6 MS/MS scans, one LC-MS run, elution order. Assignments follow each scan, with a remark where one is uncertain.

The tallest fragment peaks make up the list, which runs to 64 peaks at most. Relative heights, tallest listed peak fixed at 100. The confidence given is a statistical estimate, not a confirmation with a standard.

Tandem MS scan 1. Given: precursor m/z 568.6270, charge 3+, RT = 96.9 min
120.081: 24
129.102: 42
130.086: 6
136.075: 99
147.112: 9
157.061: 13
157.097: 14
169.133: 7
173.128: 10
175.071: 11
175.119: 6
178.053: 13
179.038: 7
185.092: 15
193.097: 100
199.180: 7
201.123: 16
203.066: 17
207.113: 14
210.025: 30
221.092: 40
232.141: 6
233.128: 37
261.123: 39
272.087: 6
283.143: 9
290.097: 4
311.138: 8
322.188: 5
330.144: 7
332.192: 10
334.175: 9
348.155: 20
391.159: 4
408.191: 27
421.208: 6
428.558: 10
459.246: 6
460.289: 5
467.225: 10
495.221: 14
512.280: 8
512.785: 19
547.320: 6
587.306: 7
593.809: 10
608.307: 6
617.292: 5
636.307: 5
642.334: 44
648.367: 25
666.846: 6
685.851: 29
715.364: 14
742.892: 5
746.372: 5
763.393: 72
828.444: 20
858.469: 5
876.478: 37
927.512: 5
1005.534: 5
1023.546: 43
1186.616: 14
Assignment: GYISPYFIN[Deamidated]TSKGQK
Match confidence: 99%
Modified residues: deamidation on N9
Molecular formula: C79H118N18O24
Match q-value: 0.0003
Residues whose order the peaks leave open: G1-Y2, G13-Q14
Explained peaks:
ion	m/z
immonium F	120.081
y1-H2O	129.102
y1-NH3	130.086
immonium Y	136.075
y1	147.112
int(SP-CO)	157.097
int(IS-CO)	173.128
int(SP)	185.092
a2	193.097
int(IS)	201.123
b2	221.092
int(PY-CO)	233.128
int(PY)	261.123
int(YF-CO)	283.143
int(YF)	311.138
int(SPY-H2O)	330.144
y3	332.192
b3	334.175
int(SPY)	348.155
int(PYF)	408.191
b4	421.208
y4	460.289
int(SPYF)	495.221
y9++	512.280
y5	547.320
y10++	593.809
int(PYFIN[Deamidated])	636.307
y11++	642.334
y6	648.367
y12++	685.851
y7-NH3	746.372
y7	763.393
y8-H2O	858.469
y8	876.478
y9-H2O	1005.534
y9	1023.546
y10	1186.616

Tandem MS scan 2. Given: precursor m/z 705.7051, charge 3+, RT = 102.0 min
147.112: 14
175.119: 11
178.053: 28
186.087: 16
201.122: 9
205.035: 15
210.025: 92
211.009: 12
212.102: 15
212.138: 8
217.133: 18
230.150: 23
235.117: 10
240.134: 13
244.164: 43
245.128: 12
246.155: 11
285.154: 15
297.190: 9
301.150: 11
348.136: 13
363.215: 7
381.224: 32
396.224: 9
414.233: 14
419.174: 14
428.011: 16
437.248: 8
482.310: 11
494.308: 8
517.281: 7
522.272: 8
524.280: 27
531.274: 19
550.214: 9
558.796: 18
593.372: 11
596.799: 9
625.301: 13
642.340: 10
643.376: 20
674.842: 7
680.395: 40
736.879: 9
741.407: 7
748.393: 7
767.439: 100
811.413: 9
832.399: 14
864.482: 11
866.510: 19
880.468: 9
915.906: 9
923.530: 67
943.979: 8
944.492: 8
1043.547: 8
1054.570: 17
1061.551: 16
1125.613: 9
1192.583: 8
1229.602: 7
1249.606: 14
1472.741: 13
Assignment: TKDGKLPFCAMGVSSVIHPK
Match confidence: 99%
Modified residues: none
Molecular formula: C94H155N25O26S2
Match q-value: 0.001
Species: Homo sapiens
Residues whose order the peaks leave open: T1-K2, D3-L6, P7-C9
Explained peaks:
ion	m/z
y1	147.112
b2-H2O	212.138
int(PF-CO)	217.133
b2	230.150
int(HP)	235.117
y2	244.164
int(PF)	245.128
y5++	297.190
int(KDG)	301.150
int(PFC)	348.136
y3-H2O	363.215
y3	381.224
int(DGKL)	414.233
int(PFCA)	419.174
int(SVIH)	437.248
y4	494.308
b10-H2O++	522.272
b10++	531.274
int(PFCAM)	550.214
y5	593.372
b11++	596.799
b12++	625.301
b6	643.376
b13++	674.842
y14++	736.879
y7	767.439
b16++	811.413
y8	866.510
y9	923.530
y10	1054.570
b10	1061.551
y11	1125.613
b11	1192.583
b12	1249.606
y14	1472.741

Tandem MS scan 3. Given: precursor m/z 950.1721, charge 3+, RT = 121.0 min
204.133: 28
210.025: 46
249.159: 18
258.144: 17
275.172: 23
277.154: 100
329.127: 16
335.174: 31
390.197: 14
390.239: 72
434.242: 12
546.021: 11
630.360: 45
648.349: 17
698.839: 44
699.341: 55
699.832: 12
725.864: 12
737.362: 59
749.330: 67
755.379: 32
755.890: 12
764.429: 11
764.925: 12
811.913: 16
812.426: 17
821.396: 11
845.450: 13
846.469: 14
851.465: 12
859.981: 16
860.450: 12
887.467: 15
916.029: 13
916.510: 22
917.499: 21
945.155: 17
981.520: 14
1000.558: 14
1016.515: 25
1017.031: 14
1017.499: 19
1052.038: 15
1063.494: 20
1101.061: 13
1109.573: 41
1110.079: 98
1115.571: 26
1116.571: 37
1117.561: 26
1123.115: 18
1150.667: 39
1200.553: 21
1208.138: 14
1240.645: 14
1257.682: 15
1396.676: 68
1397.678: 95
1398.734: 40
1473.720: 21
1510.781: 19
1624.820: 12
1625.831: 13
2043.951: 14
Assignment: VTDRNITLSLVAN[Deamidated]PSHLEAADPVVMGK
Match confidence: 55%
Also possible: VTDRN[Deamidated]ITLSLVANPSHLEAADPVVMGK 25%
The peaks do not settle the modification site.
Explained peaks (best match):
ion	m/z
y2	204.133
y3	335.174
y4	434.242
y6	630.360
y14++	725.864
b16-H2O++	851.465
b16++	860.450
y9	887.467
b18++	981.520
b9	1000.558
y10	1016.515
b19++	1017.031
b21-H2O++	1101.061
b21++	1110.079
y22-H2O++	1123.115
b23++	1208.138
b24++	1257.682
b13	1398.734

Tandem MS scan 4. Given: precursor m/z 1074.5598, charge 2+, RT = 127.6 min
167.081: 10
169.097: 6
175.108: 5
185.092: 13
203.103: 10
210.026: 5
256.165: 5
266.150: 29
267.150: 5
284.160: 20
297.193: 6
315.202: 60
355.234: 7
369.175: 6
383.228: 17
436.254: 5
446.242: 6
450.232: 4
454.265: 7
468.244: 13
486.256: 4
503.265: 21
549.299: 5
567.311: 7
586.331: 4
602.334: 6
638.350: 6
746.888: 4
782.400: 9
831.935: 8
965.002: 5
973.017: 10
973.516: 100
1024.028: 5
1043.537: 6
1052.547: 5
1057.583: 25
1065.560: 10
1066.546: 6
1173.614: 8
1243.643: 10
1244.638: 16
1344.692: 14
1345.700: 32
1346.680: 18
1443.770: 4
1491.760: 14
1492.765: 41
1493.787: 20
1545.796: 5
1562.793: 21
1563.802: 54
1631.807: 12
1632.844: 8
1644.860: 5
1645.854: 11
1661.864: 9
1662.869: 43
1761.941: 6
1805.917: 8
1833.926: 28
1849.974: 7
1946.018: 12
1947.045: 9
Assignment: no peptide assigned

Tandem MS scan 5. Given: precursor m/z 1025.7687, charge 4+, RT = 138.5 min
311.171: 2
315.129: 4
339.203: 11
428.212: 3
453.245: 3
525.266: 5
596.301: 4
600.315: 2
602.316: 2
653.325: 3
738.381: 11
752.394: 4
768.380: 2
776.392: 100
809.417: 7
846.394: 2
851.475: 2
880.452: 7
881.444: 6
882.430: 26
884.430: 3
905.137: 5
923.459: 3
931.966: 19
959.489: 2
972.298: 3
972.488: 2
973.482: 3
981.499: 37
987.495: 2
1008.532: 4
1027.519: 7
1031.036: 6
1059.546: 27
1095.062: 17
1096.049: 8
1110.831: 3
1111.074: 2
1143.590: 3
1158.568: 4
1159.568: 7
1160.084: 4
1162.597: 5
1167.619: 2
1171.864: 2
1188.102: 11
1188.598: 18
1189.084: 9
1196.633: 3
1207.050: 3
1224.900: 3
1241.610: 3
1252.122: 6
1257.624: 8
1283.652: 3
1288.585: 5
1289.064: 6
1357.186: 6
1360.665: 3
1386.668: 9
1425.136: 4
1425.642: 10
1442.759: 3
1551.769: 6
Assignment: ALQDPNVAAFMVEPIQGEAGVVVPDPGYLMGVRELC[Carbamidomethyl]TR via the M+1 peak
Match confidence: 99%
Modified residues: carbamidomethylation on C36
Molecular formula: C180H288N48O55S3
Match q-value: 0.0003
Species: Homo sapiens
Residues whose order the peaks leave open: A1-D4, N6-V7, P14-I15, P24-D25, P26-R38
Explained peaks:
ion	m/z
int(PNV)	311.171
int(QGE)	315.129
int(PIQ)	339.203
b4	428.212
int(PNVAA)	453.245
b5	525.266
int(PIQGEA)	596.301
int(PNVAAF)	600.315
b7	738.381
y13++	776.392
b8	809.417
b9	880.452
y15++	882.430
y25+++	905.137
y16-NH3++	923.459
y16++	931.966
y8-H2O	972.488
y8-NH3	973.482
y17++	981.499
b10	1027.519
y18++	1031.036
y19++	1059.546
y20++	1095.062
b11	1158.568
y21++	1159.568
y22++	1188.102
y22++ iso1	1188.598
y23++	1252.122
b12	1257.624
y25++	1357.186
b13	1386.668
y13	1551.769

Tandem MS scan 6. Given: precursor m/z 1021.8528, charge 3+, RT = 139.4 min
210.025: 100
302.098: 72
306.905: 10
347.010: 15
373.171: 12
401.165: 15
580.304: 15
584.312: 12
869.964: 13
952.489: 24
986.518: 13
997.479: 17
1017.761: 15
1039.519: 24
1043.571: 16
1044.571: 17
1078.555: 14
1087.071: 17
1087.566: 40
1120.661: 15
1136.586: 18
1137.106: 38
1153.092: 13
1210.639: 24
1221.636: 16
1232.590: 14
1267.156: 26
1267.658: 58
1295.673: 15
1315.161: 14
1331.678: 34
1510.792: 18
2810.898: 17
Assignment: DADVQNFVSFISKDSIQKSLQMYLER via the M+2 peak
Match confidence: 80%
Explained peaks:
ion	m/z
b3	302.098
a4	373.171
b4	401.165
y4	580.304
y9++	584.312
y14++	869.964
y7	952.489
y8	1039.519
y18-NH3++	1078.555
y18++	1087.071
y18++ iso1	1087.566
y19++	1136.586
y21++	1267.156
y21++ iso1	1267.658
y10	1295.673

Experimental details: Species listed for the study: Homo sapiens and Mus musculus. Proteins were digested with trypsin. Measurements were performed with Q Exactive as the instrument.